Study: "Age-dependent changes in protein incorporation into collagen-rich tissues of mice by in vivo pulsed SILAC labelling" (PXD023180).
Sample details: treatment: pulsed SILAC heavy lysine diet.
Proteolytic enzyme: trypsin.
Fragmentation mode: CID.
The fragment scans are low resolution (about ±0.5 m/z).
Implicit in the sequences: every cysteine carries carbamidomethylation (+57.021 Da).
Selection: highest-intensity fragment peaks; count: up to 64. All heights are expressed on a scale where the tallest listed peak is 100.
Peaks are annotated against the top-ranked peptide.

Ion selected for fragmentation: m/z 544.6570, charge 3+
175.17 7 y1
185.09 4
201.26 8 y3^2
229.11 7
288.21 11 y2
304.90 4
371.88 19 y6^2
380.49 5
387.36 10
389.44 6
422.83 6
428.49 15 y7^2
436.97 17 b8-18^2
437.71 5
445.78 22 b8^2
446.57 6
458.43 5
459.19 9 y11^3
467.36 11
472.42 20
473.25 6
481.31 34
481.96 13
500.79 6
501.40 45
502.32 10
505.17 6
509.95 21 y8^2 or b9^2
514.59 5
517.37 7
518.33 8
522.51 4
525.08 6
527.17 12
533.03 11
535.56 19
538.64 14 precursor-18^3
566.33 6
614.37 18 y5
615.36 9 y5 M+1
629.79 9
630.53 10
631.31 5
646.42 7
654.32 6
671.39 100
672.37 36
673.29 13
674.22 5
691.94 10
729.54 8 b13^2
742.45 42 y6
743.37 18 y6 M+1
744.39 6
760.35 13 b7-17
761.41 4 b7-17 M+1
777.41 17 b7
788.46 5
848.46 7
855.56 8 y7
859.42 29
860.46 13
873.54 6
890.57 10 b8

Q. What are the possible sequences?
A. {"SVANLEYLKNVLLR": "very high"}

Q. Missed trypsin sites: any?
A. Count: 1. Location: after K9.

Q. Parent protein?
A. GRIP and coiled-coil domain-containing protein 2 (Gcc2, Q8CHG3), residues 1608 to 1621.

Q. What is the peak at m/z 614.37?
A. Peak m/z 614.37 -> y5: the last 5 residues (NVLLR), charge 1+.

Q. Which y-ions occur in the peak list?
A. y1, y2, y3, y5, y6, y7 and y11.